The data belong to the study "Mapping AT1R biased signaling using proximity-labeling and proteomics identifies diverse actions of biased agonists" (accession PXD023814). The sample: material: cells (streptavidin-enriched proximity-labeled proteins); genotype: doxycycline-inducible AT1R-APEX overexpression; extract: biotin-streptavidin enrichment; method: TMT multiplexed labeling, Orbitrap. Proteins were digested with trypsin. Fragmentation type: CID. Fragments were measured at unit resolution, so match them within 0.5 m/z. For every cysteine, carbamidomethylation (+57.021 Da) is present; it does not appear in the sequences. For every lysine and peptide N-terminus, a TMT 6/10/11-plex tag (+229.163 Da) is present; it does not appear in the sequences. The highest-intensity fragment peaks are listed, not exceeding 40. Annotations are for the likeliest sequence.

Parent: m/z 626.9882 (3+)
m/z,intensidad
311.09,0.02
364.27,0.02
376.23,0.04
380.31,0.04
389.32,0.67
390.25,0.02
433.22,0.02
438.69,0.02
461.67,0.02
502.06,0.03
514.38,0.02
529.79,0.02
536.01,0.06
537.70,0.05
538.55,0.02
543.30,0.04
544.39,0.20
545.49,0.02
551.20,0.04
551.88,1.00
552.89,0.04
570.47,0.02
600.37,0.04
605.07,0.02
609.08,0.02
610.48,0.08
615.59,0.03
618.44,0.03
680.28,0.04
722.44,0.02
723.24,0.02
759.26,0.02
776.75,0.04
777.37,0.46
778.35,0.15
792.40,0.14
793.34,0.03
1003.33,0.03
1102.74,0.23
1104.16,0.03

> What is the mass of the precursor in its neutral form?
The calculation (m/z − 1.00728) × 3 returns 1877.943 Da.

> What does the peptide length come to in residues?
13 residues in total.

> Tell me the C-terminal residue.
Lysine, written K.

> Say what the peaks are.
y1 at 376.23, y4 at 680.28, y5 at 777.37, y5++ at 389.32, y6++ at 438.69, y8++ at 544.39, b5 at 792.40, b7 at 1003.33, b8 at 1102.74, b8++ at 551.88, b9++ at 600.37, y5 isotope at 778.35, b5 isotope at 793.34

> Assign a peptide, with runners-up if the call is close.
- DCSSLPNVPGSCK, probability 99%

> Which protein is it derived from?
Ephrin type-B receptor 1 (EPHB1, P54762), residues 95 to 107.